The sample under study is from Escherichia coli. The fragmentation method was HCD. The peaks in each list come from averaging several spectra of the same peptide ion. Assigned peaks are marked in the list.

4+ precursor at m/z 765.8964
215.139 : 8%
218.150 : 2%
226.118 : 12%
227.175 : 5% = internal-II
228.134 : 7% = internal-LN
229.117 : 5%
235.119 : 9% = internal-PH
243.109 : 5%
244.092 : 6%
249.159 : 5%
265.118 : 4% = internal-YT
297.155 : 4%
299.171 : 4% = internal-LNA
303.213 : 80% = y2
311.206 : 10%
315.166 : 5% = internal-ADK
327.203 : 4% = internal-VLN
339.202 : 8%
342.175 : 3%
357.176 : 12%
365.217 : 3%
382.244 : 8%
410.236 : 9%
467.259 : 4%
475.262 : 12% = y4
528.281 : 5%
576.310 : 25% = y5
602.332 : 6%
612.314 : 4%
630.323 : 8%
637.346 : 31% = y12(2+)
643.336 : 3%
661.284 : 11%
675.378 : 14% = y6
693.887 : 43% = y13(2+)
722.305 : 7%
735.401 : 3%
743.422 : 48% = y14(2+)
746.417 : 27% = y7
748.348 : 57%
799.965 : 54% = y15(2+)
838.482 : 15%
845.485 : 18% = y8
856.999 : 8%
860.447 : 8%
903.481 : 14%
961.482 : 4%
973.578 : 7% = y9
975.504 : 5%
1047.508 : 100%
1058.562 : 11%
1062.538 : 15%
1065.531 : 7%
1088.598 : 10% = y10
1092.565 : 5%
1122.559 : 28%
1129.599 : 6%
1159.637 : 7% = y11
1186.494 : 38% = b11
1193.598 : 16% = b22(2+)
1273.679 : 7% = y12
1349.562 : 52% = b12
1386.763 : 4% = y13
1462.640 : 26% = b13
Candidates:
1. AEYTPHVDTGDYIIVLNADKVAVTGN[Deamidated]KR (confidence 0.99)
Cleavages seen: 15 of 27
Source protein: Large ribosomal subunit protein uL13 (rplM, P0AA10)
Residues: 42-69
Species: Escherichia coli
Order taken from the database: A1-D11, G25-N26, K27-R28